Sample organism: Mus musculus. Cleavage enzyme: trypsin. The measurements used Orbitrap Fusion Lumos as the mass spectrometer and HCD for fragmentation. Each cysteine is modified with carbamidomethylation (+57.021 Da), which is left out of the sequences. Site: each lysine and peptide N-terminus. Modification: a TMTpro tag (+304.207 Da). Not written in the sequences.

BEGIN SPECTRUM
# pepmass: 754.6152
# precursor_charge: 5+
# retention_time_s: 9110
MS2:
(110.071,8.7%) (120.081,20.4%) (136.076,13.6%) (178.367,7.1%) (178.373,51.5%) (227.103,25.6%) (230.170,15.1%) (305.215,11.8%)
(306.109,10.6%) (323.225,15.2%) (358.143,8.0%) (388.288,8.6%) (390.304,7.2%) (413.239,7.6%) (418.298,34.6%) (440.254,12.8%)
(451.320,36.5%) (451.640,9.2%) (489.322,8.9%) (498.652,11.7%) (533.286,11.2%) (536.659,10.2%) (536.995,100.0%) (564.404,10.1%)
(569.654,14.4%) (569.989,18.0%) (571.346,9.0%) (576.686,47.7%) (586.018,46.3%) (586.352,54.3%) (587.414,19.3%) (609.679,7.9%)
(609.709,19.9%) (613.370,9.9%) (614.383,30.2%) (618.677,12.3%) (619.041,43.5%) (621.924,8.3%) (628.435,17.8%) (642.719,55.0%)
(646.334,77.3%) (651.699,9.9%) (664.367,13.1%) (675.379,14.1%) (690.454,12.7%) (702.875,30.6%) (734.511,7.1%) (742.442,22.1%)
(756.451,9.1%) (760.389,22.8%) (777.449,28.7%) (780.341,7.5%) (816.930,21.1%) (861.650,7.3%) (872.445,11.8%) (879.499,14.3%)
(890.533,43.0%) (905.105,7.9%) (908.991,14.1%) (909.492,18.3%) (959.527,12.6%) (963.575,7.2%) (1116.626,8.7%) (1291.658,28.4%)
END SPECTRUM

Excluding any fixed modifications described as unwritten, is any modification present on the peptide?
Yes. Modification list: phosphorylation on S6.

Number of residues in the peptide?
24 residues long.

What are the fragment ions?
451.320 (y1); 614.383 (y2); 742.442 (y3); 879.499 (y4); 440.254 (y4++); 533.286 (y6++); 1291.658 (y8); 646.334 (y8++); 702.875 (y9++); 760.389 (y10++); 816.930 (y11++); 908.991 (y13++); 418.298 (b1); 628.435 (b3); 587.414 (b5++); 569.654 (b9+++); 618.677 (b10+++); 651.699 (b11+++); 675.379 (b12+++); 621.924 (b6-H3PO4++); 690.454 (b7-H3PO4++); 963.575 (b12-H3PO4++); 390.304 (a1); 227.103 (PE internal); 413.239 (AILD internal); 110.071 (immonium H); 120.081 (immonium F); 136.076 (immonium Y); 305.215 (intact tag); 569.989 (b9+++ iso1); 909.492 (y13++ iso1)

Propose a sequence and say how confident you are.
IPLIKS[Phospho]HNDFVAILDLPEGEHQYK - 99%